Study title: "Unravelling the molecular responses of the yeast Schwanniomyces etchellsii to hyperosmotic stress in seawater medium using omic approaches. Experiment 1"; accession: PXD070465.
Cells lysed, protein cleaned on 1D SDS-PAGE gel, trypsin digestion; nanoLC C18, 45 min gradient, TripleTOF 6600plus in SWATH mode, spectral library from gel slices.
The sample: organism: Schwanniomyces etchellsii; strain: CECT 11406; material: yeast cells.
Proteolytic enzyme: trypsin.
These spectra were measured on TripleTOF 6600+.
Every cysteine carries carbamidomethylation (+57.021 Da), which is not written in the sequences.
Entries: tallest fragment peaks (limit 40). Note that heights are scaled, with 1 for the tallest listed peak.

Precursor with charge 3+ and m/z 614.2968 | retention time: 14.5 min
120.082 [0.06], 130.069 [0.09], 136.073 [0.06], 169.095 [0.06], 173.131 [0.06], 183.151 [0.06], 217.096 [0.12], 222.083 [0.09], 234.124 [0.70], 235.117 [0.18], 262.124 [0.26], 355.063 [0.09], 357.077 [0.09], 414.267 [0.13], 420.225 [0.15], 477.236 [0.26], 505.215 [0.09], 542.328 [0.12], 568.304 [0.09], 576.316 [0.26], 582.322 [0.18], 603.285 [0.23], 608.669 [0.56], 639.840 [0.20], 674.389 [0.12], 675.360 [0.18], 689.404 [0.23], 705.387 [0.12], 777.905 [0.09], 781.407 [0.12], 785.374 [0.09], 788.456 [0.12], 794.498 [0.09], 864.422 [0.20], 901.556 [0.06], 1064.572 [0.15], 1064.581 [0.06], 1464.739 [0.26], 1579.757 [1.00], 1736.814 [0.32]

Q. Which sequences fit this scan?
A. NFDDADVSGSKYGAPAVK - 0.99

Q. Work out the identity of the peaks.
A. 120.082 imm F, 169.095 int. AP, 234.124 a2, 414.267 y4, 420.225 int. KYGA, 542.328 y6, 582.322 y12++, 639.840 y13++, 675.360 y14++, 705.387 y7, 1064.572 y11, 1464.739 y15, 1579.757 y16

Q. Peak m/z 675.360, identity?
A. Identity of m/z 675.360: y14++ - the last 14 residues (ADVSGSKYGAPAVK), charge 2+.